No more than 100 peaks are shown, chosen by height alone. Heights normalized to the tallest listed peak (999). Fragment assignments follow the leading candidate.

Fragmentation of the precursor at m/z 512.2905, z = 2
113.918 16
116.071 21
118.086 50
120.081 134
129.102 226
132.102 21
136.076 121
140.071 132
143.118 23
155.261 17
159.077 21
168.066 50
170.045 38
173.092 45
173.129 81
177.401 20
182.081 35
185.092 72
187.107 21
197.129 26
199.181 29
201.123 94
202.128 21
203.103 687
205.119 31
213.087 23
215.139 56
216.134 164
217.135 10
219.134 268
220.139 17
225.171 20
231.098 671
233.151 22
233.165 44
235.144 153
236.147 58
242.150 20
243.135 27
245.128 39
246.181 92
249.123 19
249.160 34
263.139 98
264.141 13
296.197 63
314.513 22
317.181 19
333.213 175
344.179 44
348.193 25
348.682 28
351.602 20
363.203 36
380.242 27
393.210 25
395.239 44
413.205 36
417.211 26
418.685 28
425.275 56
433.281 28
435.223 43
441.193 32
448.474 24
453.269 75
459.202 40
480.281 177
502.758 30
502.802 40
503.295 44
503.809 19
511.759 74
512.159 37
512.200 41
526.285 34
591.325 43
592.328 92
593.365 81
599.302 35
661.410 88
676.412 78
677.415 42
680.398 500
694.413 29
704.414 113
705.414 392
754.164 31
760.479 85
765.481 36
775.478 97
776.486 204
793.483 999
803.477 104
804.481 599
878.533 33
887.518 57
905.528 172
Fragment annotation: [(118.086, "y1"), (246.181, "y2"), (333.213, "y3"), (480.281, "y4"), (593.365, "y5"), (680.398, "y6"), (793.483, "y7"), (231.098, "b2"), (344.179, "b3"), (775.478, "y7-H2O"), (213.087, "b2-H2O"), (413.205, "b4-H2O"), (526.285, "b5-H2O"), (203.103, "a2"), (173.129, "internal LS-CO"), (201.123, "internal LS"), (215.139, "internal EL-CO"), (216.134, "internal SK"), (243.135, "internal EL"), (348.193, "internal SLF"), (363.203, "internal FSK"), (435.223, "internal SLFS"), (120.081, "F immonium"), (202.128, "internal LS 13C"), (217.135, "internal SK 13C")]
Call: TELSLFSKV
Chance of being right: 99%
PTMs: none
Elemental formula: C47H78N10O15
Calculated mass: 1022.5648 Da
Matched intensity: 47%
Bond coverage: 7 of 8
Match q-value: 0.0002
Source protein: Macrophage-expressed gene 1 protein (MPEG1, Q2M385)
Species: Homo sapiens
Measured neutral mass: 1022.566 Da

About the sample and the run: The analysed material came from Homo sapiens. Note that the peptides were measured with no protease digestion. Instrument = Orbitrap Ascend.